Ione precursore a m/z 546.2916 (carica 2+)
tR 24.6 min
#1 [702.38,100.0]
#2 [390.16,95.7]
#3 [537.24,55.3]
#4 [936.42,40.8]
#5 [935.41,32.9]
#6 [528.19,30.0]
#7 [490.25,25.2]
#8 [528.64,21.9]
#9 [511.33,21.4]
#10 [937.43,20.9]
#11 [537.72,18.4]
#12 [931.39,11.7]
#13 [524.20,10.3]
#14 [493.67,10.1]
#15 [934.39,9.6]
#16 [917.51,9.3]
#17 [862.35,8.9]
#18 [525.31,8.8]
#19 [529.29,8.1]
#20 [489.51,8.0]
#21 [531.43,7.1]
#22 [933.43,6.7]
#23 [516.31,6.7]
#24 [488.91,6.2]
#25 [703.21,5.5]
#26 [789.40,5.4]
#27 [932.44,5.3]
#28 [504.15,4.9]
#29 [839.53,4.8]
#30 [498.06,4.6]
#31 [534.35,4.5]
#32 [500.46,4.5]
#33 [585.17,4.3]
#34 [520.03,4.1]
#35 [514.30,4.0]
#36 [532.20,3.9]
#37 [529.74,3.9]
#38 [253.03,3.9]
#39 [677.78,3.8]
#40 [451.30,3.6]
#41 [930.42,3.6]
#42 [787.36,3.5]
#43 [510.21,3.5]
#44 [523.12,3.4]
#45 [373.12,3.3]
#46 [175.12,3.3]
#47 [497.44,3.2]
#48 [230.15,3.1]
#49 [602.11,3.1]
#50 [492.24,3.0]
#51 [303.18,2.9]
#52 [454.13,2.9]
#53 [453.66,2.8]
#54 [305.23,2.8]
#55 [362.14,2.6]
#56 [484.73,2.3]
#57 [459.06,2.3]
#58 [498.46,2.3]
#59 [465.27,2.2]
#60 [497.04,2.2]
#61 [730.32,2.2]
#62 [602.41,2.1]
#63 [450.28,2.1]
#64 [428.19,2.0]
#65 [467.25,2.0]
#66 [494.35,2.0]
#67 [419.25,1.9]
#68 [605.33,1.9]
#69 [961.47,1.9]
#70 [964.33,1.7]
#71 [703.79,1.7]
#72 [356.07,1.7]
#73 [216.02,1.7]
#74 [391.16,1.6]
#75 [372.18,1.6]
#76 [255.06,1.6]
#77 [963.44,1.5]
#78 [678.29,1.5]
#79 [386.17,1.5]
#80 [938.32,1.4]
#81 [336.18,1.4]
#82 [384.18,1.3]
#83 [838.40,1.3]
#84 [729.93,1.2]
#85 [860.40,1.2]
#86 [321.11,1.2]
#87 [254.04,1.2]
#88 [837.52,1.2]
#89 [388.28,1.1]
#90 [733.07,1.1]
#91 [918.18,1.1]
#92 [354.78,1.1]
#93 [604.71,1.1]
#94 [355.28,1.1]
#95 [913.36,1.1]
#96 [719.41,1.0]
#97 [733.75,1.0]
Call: (+304.21)-GGAPDSQR (confidence 99%)
Modified residues: a TMTpro tag on the N-terminus
Chemical formula: C38[13C]7H75N13[15N]2O16
Error: -0.5 ppm
Matched intensity: 42%
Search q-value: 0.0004
Protein match: Carrier domain-containing protein (KY5_2298c, A0A291Q723)
Protein positions: 68-75
Protein's organism: Streptomyces formicae
Precursor neutral mass: 1090.569 Da
Residues whose order the peaks leave open: G2-A3, P4-D5
Fragment matches:
175.12 → y1
303.18 → y2
362.14 → b1
373.12 → y3-17
390.16 → y3
490.25 → b3
537.24 → p-18^2
585.17 → y5-17
602.41 → y5
702.38 → b5
703.21 → b5 isotope
730.32 → y7
789.40 → b6
917.51 → b7

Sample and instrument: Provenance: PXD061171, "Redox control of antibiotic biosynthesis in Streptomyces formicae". Sample source (organism): Streptomyces formicae. Sample conditions: material: whole-cell biomass; medium: SFM agar; time: 5 days growth. Proteins were cut into peptides with trypsin. The fragmentation method was CID, and the measurements were made on Orbitrap Eclipse. MS2 resolution: low (0.5 m/z tolerance).